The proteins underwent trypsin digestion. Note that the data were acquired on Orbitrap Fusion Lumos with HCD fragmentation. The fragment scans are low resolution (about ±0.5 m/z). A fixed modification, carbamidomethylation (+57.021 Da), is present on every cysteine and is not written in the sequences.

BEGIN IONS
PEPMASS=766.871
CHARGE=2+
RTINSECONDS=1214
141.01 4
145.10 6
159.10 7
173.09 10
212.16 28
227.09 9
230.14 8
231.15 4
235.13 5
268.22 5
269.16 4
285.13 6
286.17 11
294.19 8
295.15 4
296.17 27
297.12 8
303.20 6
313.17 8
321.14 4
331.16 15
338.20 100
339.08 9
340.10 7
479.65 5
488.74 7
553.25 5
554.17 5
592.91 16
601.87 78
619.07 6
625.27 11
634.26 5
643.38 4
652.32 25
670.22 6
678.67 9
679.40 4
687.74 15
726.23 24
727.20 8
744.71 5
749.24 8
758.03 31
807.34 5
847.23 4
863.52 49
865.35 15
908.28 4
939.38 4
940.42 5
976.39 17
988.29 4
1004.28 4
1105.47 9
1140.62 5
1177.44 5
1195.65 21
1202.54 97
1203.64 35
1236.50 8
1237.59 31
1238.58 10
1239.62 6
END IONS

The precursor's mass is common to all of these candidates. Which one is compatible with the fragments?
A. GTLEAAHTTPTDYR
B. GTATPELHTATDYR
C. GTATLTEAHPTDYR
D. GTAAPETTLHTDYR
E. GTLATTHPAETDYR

Result: B, GTATPELHTATDYR. Match counts for b and y ions: 6 for A, 21 for B, 12 for C, 8 for D and 7 for E.

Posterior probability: 0.99
Peak assignments:
b_2-H2O 141.01
b_2 159.10
b_3-H2O 212.16
b_3 230.14
a_4 303.20
b_4-H2O 313.17
y_2-NH3 321.14
b_4 331.16
y_2 338.20
y_8++ 488.74
y_9++ 553.25
y_10-H2O++ 592.91
y_10++ 601.87
y_5 625.27
b_7-H2O or y_11++ 652.32
b_7 670.22
y_12++ 687.74
y_6 726.23
y_6 isotope 727.20
parent-H2O++ 758.03
b_8 807.34
y_7 863.52
b_9 908.28
y_8 976.39
y_9 1105.47
b_12-H2O 1177.44
b_12 1195.65
y_10 1202.54
y_10 isotope 1203.64